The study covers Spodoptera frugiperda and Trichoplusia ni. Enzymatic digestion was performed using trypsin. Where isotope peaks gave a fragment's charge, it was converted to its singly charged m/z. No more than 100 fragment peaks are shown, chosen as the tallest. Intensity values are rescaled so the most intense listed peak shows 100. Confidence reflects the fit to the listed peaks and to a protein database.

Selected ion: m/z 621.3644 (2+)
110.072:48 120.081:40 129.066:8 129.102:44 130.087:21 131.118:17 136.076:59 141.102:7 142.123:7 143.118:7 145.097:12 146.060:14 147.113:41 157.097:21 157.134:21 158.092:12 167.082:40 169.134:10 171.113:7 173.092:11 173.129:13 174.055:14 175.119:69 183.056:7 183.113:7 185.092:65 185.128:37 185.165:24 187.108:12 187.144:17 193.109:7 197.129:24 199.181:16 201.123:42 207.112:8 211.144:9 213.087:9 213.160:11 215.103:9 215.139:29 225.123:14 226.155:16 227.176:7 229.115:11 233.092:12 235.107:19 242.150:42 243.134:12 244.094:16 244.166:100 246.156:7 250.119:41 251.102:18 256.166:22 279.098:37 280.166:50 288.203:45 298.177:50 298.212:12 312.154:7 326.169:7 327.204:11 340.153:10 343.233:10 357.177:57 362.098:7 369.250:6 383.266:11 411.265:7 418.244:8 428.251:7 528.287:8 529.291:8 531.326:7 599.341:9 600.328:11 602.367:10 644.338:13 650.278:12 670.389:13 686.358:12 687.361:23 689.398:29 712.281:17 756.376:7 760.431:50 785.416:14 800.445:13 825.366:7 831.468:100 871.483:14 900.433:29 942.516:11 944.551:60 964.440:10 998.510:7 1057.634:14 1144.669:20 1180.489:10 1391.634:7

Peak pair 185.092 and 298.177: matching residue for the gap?
The distance between the peaks is 113.085, which fits the residue mass of leucine or isoleucine (L/I), 113.084.

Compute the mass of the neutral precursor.
The expression (m/z − 1.00728) × 2 evaluates to 1240.714 Da.

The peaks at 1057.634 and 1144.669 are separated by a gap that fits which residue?
Between the peaks lies a gap of 87.035, matching serine (S), for which the residue mass is 87.032.

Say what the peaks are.
157.097 a2 | 158.092 y1-NH3 | 167.082 b2-H2O | 175.119 y1 | 185.092 b2 | 246.156 y2 | 256.166 internal-IAA | 280.166 b3-H2O | 298.177 b3 | 298.212 internal-IIA | 369.250 internal-IIAA | 383.266 a4 | 411.265 b4 | 418.244 y4 | 531.326 y5 | 602.367 y6 | 689.398 y7 | 760.431 y8 | 831.468 y9 | 944.551 y10 | 1057.634 y11 | 1144.669 y12

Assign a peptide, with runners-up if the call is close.
PSIIAASALATAR (firm)

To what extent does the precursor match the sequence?
The calculated m/z is 621.3642, so the error is +0.3 ppm.

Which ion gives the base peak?
The identity of the m/z 831.468 peak is y9: the last 9 residues (AASALATAR), charge 1+.

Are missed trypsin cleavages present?
No missed cleavages.